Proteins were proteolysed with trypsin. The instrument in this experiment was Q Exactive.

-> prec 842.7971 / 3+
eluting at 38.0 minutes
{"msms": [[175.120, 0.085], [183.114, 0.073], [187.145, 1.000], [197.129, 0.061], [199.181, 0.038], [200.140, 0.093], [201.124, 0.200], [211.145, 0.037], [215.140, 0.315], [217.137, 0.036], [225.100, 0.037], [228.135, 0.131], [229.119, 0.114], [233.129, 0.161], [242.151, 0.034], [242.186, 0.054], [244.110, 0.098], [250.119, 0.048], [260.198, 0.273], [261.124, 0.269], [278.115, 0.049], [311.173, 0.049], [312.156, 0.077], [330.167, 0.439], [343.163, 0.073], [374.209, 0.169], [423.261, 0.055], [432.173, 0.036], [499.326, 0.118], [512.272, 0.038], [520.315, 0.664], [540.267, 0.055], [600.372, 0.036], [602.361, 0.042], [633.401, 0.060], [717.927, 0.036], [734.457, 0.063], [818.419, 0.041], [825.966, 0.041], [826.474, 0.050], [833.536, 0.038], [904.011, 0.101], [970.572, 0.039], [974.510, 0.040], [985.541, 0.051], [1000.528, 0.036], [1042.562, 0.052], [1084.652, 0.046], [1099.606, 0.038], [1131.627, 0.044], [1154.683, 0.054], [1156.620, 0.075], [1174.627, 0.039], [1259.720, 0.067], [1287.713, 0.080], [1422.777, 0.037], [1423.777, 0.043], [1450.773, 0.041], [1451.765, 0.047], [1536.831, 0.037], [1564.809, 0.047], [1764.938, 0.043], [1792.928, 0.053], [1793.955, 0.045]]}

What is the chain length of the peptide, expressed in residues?
A total of 22 residues.

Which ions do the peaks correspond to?
260.198 (y2 +LK) | 423.261 (y3 +Y) | 520.315 (y4 +P) | 633.401 (y5 +L) | 717.927 (y12^2) | 825.966 (y14^2 +TD) | 904.011 (y16^2 +GV) | 985.541 (y17^2 +Y) | 1042.562 (y18^2 +N) | 1156.620 (y20^2 +DL) | 215.140 (b2 +TL) | 330.167 (b3 +D) | 1792.928 (b16) | 242.186 (y2-H2O) | 197.129 (b2-H2O) | 312.156 (b3-H2O) | 540.267 (b5-NH3) | 187.145 (a2) | 1764.938 (a16) | 183.114 (int. VT-H2O) | 200.140 (int. LN-CO) | 201.124 (int. VT) | 211.145 (int. LP) | 228.135 (int. LN) | 229.119 (int. LD) | 233.129 (int. PY-CO) | 242.151 (int. IQ) | 250.119 (int. NY-CO) | 261.124 (int. PY) | 278.115 (int. NY) | 343.163 (int. DLN) | 374.209 (int. LPY) | 826.474 (y14^2 M+1)

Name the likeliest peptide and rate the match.
1) TLDLNYGVTDRFGIQVTLPYLK [99%]